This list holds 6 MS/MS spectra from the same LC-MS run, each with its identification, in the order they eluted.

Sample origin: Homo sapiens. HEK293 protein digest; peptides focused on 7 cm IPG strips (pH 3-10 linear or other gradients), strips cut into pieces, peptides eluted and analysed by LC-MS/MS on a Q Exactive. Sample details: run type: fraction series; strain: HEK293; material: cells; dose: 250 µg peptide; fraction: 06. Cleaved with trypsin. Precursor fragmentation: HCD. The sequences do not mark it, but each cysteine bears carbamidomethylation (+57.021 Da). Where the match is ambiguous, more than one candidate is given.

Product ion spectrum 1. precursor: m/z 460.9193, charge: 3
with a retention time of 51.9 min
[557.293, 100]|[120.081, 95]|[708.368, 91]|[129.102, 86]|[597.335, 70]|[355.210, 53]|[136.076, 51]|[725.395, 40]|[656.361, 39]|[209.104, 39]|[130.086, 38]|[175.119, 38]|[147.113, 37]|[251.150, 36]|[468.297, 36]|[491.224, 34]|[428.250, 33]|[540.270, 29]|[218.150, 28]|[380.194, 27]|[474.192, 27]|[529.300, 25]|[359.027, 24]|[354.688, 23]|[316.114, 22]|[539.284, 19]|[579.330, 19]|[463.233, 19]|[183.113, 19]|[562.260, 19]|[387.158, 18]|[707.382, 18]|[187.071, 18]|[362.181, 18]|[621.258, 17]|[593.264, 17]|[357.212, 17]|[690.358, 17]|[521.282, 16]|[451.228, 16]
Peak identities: 147.113 -> y1, 218.150 -> y2, 355.210 -> y3, 468.297 -> y4, 597.335 -> y5, 725.395 -> y6, 357.212 -> b3, 428.250 -> b4, 557.293 -> b5, 656.361 -> b6, 129.102 -> y1-H2O, 130.086 -> y1-NH3, 579.330 -> y5-H2O, 707.382 -> y6-H2O, 708.368 -> y6-NH3, 354.688 -> y6-NH3++, 539.284 -> b5-H2O, 540.270 -> b5-NH3, 529.300 -> a5, 187.071 -> int. DA, 209.104 -> int. HA, 251.150 -> int. LH, 316.114 -> int. DAQ[Deamidated], 362.181 -> int. ELH-H2O, 380.194 -> int. ELH, 451.228 -> int. ELHA
Interpretation: KLDAQ[Deamidated]VQELHAK
Probability: 99%

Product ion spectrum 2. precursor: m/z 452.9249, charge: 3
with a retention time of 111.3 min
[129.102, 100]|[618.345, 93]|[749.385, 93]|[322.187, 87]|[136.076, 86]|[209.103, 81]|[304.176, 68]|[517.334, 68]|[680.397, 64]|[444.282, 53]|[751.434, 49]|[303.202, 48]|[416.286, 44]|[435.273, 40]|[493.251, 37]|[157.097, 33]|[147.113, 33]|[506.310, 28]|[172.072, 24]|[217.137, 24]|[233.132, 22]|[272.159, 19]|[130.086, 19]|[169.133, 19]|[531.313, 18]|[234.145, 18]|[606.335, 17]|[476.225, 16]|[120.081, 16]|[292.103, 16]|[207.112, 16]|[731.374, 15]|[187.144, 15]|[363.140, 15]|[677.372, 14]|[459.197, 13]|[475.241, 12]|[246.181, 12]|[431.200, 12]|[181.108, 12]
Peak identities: 147.113 -> y1, 246.181 -> y2, 303.202 -> y3, 416.286 -> y4, 517.334 -> y5, 680.397 -> y6, 751.434 -> y7, 129.102 -> y1-H2O, 130.086 -> y1-NH3, 272.159 -> int. TLG, 322.187 -> int. HAL, 435.273 -> int. HALL, 136.076 -> imm(Y)
Interpretation: [Acetyl]-EHALLAYTLGVK
Probability: 90%

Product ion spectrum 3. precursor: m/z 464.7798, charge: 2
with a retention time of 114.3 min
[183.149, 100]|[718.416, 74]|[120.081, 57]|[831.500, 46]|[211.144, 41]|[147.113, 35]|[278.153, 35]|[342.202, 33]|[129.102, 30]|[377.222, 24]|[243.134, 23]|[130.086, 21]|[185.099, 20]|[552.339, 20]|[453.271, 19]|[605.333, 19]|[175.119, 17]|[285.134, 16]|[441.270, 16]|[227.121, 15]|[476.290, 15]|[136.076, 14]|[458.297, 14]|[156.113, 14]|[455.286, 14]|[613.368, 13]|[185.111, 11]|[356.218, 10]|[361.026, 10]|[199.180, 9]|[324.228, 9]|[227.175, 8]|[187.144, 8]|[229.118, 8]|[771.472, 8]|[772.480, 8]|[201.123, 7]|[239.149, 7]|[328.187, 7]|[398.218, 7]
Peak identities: 147.113 -> y1, 278.153 -> y2, 377.222 -> y3, 476.290 -> y4, 605.333 -> y5, 718.416 -> y6, 831.500 -> y7, 211.144 -> b2, 324.228 -> b3, 453.271 -> b4, 552.339 -> b5, 129.102 -> y1-H2O, 130.086 -> y1-NH3, 183.149 -> a2, 199.180 -> int. LL-CO, 201.123 -> int. EV-CO, 227.175 -> int. LL, 229.118 -> int. EV, 243.134 -> int. LE, 328.187 -> int. EVV, 342.202 -> int. LEV, 356.218 -> int. LLE, 441.270 -> int. LEVV, 455.286 -> int. LLEV
Interpretation: PLLEVVMK
Probability: 99%

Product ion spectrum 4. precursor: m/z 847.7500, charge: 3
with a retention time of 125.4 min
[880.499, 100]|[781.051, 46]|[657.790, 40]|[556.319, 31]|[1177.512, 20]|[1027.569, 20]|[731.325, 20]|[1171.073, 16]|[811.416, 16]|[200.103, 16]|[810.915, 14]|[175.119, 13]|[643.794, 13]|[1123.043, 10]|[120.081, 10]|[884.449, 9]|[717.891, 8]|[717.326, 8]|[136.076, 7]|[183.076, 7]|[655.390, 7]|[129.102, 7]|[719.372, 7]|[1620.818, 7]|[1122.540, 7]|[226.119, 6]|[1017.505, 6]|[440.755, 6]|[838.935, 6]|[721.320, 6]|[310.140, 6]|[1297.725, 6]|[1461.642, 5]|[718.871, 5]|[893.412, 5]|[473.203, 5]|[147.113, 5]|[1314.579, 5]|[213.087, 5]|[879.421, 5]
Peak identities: 175.119 -> y1, 556.319 -> y6, 655.390 -> y7, 880.499 -> y9, 440.755 -> y9++, 1027.569 -> y10, 718.871 -> y15++, 1620.818 -> y17, 810.915 -> y17++, 884.449 -> y18++, 1122.540 -> y22++, 1171.073 -> y23++, 781.051 -> y23+++, 200.103 -> b2, 183.076 -> b2-NH3, 213.087 -> int. PD, 226.119 -> int. QP, 310.140 -> int. PPD, 473.203 -> int. PPDY, 721.320 -> int. PPDYTF, 120.081 -> imm(F), 136.076 -> imm(Y), 719.372 -> y15++ iso1, 811.416 -> y17++ iso1, 1123.043 -> y22++ iso1
Interpretation: AQPPDYTFPSGSGAHFPQVPGGAVR isolated at M+1
Probability: 90%

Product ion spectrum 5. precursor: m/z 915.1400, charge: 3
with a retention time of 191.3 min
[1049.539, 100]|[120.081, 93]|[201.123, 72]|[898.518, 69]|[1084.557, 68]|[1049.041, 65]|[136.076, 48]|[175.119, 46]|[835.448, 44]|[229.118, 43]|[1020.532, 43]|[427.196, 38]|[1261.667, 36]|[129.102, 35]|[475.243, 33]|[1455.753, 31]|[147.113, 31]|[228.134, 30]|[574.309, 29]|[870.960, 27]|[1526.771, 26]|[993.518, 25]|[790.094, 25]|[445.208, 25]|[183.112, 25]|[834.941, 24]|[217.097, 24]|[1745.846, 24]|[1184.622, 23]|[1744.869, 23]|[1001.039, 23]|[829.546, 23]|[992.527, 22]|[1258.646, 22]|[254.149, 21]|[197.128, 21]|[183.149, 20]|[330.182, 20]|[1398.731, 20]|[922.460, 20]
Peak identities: 175.119 -> y1, 475.243 -> y3, 574.309 -> y4, 1261.667 -> y10, 1398.731 -> y11, 1455.753 -> y12, 1526.771 -> y13, 1744.869 -> y15, 922.460 -> y16++, 1020.532 -> y18++, 1049.041 -> y19++, 1084.557 -> y20++, 1184.622 -> y22++, 229.118 -> b2, 445.208 -> b4-H2O, 201.123 -> a2, 197.128 -> int. PV, 254.149 -> int. GPV, 120.081 -> imm(F), 136.076 -> imm(Y), 1049.539 -> y19++ iso1
Interpretation: EVFSLAGPVVSMAGHGEQLFIVYHR
Probability: 99%

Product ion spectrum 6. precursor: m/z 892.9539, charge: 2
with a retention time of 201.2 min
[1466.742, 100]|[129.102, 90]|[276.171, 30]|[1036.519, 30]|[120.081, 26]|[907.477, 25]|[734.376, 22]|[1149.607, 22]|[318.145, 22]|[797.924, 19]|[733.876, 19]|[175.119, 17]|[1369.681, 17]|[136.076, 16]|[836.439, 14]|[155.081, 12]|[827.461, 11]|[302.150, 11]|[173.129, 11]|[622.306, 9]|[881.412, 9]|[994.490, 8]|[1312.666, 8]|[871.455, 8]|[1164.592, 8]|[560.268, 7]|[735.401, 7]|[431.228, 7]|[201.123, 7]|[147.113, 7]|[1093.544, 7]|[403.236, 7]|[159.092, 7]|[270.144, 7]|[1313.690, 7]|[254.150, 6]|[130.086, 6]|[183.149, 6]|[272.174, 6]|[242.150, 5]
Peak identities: 175.119 -> y1, 622.306 -> y4, 735.401 -> y5, 836.439 -> y6, 907.477 -> y7, 1036.519 -> y8, 1149.607 -> y9, 1312.666 -> y10, 1369.681 -> y11, 1466.742 -> y12, 733.876 -> y12++, 797.924 -> y13++, 302.150 -> b2-NH3, 155.081 -> int. PG, 318.145 -> int. PGY, 431.228 -> int. PGYL, 560.268 -> int. PGYLE, 120.081 -> imm(F), 136.076 -> imm(Y), 159.092 -> imm(W), 734.376 -> y12++ iso1
Interpretation: [Carbamyl]-FKPGYLEATLNWFR
Probability: 99%